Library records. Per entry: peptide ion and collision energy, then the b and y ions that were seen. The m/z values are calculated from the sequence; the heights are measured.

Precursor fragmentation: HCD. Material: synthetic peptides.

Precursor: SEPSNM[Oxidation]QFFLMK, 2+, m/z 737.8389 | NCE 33
147.113(37) = y1
217.082(19) = b2
278.153(38) = y2
391.237(17) = y3
538.306(16) = y4
581.275(2) = y9^2
629.802(100) = y10^2
685.374(13) = y5
813.433(10) = y6
960.468(8) = y7
1074.511(13) = y8
1161.543(16) = y9
1258.596(13) = y10

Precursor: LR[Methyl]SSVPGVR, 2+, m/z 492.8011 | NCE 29
175.119(96) = y1
284.208(5) = b2
356.211(7) = b7^2
428.262(60) = y4
436.259(7) = y8^2
527.330(7) = y5
557.341(73) = b5
614.362(18) = y6
701.394(100) = y7
711.415(34) = b7
810.483(61) = b8

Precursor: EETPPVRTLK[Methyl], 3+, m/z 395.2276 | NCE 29
161.128(7) = y1
259.092(2) = b2
266.184(1) = y4^2
315.719(2) = y5^2
364.245(79) = y6^2
412.771(100) = y7^2
463.295(22) = y8^2
527.816(2) = y9^2
630.430(2) = y5
727.482(27) = y6
824.535(1) = y7

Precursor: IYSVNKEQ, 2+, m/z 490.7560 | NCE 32
147.076(9) = y1
276.119(3) = y2
277.155(28) = b2
364.187(7) = b3
404.214(29) = y3
518.257(51) = y4
617.325(18) = y5
704.357(100) = y6
867.421(30) = y7

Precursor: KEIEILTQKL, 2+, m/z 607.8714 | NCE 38
132.102(4) = y1
258.145(42) = b2
260.197(100) = y2
371.229(69) = b3
388.255(15) = y3
489.303(42) = y4
500.271(35) = b4
602.387(27) = y5
613.356(69) = b5
715.471(15) = y6
726.440(38) = b6
827.487(23) = b7
844.514(23) = y7
955.546(8) = b8
957.598(19) = y8
1086.641(8) = y9